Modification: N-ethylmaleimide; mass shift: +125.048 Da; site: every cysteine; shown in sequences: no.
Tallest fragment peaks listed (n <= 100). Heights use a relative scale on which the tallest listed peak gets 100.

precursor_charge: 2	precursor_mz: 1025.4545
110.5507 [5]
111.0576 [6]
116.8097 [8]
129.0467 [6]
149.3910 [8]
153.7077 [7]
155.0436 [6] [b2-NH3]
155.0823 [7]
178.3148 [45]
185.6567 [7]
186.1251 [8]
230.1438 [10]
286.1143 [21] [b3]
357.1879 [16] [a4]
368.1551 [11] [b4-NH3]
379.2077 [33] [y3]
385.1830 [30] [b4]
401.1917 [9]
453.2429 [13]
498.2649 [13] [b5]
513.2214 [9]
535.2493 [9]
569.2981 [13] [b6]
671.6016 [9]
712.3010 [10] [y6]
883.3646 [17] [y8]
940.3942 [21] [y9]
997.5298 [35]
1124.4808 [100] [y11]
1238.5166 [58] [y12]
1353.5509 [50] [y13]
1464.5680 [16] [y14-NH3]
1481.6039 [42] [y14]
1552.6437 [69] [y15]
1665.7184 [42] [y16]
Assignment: GNNVLAQDNPSGGNSMDGFR
Confidence in the match: near certain
Modified residues: none
Mass error: -1.3 ppm
Matched intensity: 74%
Bond coverage: 11 of 19
Order taken from the database: G1-N3, P10-S11, G13-N14, S15-D17, G18-R20

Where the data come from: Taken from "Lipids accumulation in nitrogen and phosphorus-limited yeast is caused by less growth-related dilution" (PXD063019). The study covers Yarrowia lipolytica and Rhodotorula toruloides. Sample details: strain: IFO0880; material: cells; method: label-free data-dependent acquisition, Orbitrap Fusion Lumos. Protease: trypsin. Fragmentation technique: HCD.